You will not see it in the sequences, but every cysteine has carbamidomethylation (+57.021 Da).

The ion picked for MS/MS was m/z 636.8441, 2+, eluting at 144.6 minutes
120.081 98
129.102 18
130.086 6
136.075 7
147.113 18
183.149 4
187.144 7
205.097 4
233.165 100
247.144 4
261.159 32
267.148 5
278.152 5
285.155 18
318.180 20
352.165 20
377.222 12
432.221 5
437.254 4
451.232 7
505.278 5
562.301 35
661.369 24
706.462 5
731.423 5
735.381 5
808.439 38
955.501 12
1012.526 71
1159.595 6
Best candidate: LFGFFVGQVMK - 99%
Mods: none | Molecular formula: C63H93N13O13S | Monoisotopic mass: 1271.6737 Da | Precursor mass error: -0.0 ppm | Bonds covered: 10 of 10 | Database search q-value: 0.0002 | Source protein: Aspartyl/glutamyl-tRNA(Asn/Gln) amidotransferase subunit B (gatB, B9LA32) | Location: 444-454 | Order not shown by the fragments: none
Fragment assignments:
233.17 a2
120.08 F immonium
1012.53 y9
808.44 y7
562.30 y5
261.16 b2
661.37 y6
352.17 int. FGF
318.18 b3
147.11 y1
285.16 int. VGQ
129.10 y1-H2O
377.22 y3
955.50 y8
451.23 int. GFFV
1159.60 y10
130.09 y1-NH3
432.22 int. FVGQ
278.15 y2
505.28 y4
247.14 int. FV
205.10 int. FG

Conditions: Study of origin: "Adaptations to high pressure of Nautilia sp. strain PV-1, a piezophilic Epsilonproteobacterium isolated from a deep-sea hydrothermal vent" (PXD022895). organism=Nautilia sp. PV-1. Sample conditions: strain: PV-1; material: cells; genome: NZ_CP026530. Proteolytic enzyme: trypsin. The mass spectrometer used for acquisition was Q Exactive HF.